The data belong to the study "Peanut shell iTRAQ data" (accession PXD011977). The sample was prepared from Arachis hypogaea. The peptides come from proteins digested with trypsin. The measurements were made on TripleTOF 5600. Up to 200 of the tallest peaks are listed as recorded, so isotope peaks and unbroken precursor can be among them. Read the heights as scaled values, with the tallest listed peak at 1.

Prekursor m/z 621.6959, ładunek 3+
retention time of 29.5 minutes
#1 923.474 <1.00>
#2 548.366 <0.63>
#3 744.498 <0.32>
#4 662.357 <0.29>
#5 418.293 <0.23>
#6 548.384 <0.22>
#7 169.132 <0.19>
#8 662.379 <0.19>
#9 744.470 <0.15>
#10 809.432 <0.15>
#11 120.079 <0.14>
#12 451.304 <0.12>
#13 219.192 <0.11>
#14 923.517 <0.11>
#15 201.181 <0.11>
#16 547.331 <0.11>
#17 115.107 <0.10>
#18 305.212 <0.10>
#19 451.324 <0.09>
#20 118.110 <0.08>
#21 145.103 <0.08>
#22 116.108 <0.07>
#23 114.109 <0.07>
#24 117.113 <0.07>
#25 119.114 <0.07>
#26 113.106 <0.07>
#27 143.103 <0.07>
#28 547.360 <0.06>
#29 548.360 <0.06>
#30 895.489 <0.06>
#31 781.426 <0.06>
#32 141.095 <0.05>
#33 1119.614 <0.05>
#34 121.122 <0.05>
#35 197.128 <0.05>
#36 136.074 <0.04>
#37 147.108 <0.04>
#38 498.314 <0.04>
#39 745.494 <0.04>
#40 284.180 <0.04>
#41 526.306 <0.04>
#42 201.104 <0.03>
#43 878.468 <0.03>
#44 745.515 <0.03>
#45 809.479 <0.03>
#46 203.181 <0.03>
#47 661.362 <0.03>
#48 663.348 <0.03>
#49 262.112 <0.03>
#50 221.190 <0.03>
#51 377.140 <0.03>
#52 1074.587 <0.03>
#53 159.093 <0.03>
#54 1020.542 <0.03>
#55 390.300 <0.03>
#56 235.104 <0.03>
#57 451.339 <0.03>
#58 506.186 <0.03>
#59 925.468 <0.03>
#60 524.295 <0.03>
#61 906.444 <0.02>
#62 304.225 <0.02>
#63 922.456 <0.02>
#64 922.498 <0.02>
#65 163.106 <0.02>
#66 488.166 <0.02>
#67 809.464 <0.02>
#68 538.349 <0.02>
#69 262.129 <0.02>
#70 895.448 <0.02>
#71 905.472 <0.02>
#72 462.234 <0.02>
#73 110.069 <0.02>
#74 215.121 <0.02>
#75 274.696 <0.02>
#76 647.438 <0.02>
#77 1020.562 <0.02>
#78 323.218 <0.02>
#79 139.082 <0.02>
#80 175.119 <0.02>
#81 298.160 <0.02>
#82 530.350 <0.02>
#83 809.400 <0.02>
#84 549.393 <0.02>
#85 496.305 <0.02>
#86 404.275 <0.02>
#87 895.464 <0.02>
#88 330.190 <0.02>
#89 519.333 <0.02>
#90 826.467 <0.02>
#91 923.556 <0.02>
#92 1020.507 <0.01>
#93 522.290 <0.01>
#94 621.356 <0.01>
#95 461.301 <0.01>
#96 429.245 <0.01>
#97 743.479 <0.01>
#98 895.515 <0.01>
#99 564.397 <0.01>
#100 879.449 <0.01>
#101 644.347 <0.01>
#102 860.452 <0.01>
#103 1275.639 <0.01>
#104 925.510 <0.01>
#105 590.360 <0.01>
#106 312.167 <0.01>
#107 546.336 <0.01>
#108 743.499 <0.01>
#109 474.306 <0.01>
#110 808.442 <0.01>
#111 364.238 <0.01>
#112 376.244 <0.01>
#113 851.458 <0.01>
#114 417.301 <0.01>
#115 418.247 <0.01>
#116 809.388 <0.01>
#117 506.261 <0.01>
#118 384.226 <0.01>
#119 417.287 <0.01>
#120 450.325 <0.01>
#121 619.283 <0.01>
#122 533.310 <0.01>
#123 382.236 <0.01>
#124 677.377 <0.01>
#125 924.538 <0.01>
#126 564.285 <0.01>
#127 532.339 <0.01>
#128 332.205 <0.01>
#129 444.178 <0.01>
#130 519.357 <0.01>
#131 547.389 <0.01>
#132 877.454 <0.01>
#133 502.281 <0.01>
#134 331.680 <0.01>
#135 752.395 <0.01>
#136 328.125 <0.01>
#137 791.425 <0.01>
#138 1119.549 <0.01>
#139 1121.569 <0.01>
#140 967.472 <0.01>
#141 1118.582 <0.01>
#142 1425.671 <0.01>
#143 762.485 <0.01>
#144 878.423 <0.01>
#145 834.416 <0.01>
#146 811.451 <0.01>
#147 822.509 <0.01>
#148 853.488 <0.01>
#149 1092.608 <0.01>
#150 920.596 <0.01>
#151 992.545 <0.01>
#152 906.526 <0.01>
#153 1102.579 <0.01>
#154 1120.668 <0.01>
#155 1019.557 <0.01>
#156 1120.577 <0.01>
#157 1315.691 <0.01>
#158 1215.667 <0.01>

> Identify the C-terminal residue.
The residue is lysine (K).

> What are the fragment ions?
y1+ 451.324, y2+ 548.366, y3+ 647.438, y4+ 744.498, b1+ 418.293, b2+ 547.331, b3+ 662.357, b4+ 809.432, b5+ 923.474, b6+ 1020.542, b7+ 1119.614, b9+ 1315.691, y4-NH3++ 364.238, b3-H2O+ 644.347, b4-H2O+ 791.425, b5-H2O+ 905.472, b5-NH3+ 906.444, b7-NH3+ 1102.579, a1+ 390.300, a2+ 519.333, internal-PV-CO 169.132, internal-PV 197.128, internal-EDFN 506.186, intact tag 305.212, reporter ion 113.106, reporter ion 114.109, reporter ion 115.107, reporter ion 116.108, reporter ion 117.113, reporter ion 118.110, reporter ion 119.114, reporter ion 121.122, y4+ isotope 745.494

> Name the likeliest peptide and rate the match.
(+304.21)-IEDFNPVPVPK(+304.21) (0.99)